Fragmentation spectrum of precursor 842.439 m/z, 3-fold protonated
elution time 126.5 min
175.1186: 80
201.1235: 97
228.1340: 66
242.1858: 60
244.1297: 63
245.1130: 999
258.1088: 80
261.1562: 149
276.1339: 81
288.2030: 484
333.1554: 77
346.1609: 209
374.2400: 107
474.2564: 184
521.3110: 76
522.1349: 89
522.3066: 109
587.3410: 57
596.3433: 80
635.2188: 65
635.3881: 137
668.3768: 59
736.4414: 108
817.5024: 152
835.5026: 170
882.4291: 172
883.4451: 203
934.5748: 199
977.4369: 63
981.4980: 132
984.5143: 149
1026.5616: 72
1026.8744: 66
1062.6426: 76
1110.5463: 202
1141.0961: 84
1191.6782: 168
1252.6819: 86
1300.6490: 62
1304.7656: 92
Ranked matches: {"VTLAHLTVVQELC[Carbamidomethyl]DMDLLKTPE": "99%"}
Molecular formula: C110H185N27O36S2
Monoisotopic mass: 2524.2917 Da
Intensity explained: 57%
Cleavages seen: 13 of 21
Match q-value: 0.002
Cleavage: one end was not made by the enzyme
Order not fixed by the main ion series: V1-T2, L3-H5, C13-L17, P21-E22
Ion assignments: 245.1130 (y(2)), 346.1609 (y(3)), 474.2564 (y(4)), 587.3410 (y(5)), 201.1235 (b(2)), 522.3066 (b(5)), 635.3881 (b(6)), 736.4414 (b(7)), 835.5026 (b(8)), 934.5748 (b(9)), 1062.6426 (b(10)), 1191.6782 (b(11)), 596.3433 (b(11)++), 1304.7656 (b(12)), 1141.0961 (b(20)++), 817.5024 (b(8)-H2O), 228.1340 (int(VQ)), 242.1858 (int(LK)), 258.1088 (int(QE)), 522.1349 (int(C[Carbamidomethyl]DMD))

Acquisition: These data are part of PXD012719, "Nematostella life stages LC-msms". Source species: Nematostella vectensis. The digesting enzyme was trypsin. Tandem mass spectra were obtained on Q Exactive by means of HCD fragmentation.